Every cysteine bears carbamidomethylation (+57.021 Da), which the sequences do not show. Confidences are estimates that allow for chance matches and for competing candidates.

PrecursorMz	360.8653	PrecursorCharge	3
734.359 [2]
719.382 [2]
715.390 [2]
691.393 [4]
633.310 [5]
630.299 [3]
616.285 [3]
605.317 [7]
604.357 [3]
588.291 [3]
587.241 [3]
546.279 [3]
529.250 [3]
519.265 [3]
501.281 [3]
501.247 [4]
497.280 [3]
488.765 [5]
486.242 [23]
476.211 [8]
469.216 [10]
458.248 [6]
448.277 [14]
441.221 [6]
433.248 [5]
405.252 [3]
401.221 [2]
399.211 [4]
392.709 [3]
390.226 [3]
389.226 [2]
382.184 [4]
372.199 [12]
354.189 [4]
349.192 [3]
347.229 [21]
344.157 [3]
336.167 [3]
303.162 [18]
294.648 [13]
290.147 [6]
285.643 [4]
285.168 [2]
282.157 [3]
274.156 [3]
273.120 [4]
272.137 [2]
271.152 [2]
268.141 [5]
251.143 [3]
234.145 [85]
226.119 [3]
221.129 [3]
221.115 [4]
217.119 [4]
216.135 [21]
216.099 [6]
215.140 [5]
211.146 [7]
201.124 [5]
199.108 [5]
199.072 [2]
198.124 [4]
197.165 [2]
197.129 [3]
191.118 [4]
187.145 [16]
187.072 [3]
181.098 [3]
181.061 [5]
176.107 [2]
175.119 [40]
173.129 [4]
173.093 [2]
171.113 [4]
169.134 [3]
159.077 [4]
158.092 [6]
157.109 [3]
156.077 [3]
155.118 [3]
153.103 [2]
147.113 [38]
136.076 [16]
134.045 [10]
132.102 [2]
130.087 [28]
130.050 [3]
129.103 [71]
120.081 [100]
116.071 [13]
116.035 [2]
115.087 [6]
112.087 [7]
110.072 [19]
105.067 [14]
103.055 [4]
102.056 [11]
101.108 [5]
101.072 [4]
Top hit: SQRNFTISK (0.99)
Formula: C46H77N15O15 | Calculated monoisotopic mass: 1079.5724 Da | Bond coverage: 8 of 8 | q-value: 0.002 | Observed mass: 1079.574 Da
Marked peaks: imm(Q) (101.07), imm(K) (101.11), imm(R-NH3) (112.09), imm(F) (120.08), y1-H2O (129.10), y1-NH3 (130.09), y1 (147.11), int IS-CO (173.13), int TI-CO (187.15), int TI-H2O (197.13), b2-NH3 (199.07), int IS (201.12), int TI (215.14), b2 (216.10), y2-H2O (216.14), y2-NH3 (217.12), y2 (234.15), int RN (271.15), int QR (285.17), y3 (347.23), b3-H2O (354.19), b3 (372.20), int QRN (399.21), y7 2+ (433.25), y4 (448.28), a4 (458.25), b4-NH3 (469.22), b4 (486.24), y8-NH3 2+ (488.77), y8 2+ (497.28), int RNFT (519.27), int QRNF (546.28), a5 (605.32), b5-NH3 (616.29), b5 (633.31), b6 (734.36)

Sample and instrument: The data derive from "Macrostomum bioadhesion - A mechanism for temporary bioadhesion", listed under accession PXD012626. Taxonomy: Macrostomum lignano. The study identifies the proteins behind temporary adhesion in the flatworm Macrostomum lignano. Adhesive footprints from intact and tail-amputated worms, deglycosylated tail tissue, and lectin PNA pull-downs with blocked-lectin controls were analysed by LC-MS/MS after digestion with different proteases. Recorded for this sample: strain: DV1; material: tail tissue; extract: deglycosylated. Proteins were cut into peptides with Lys-N. Instrument used: Q Exactive. Fragmentation used: HCD.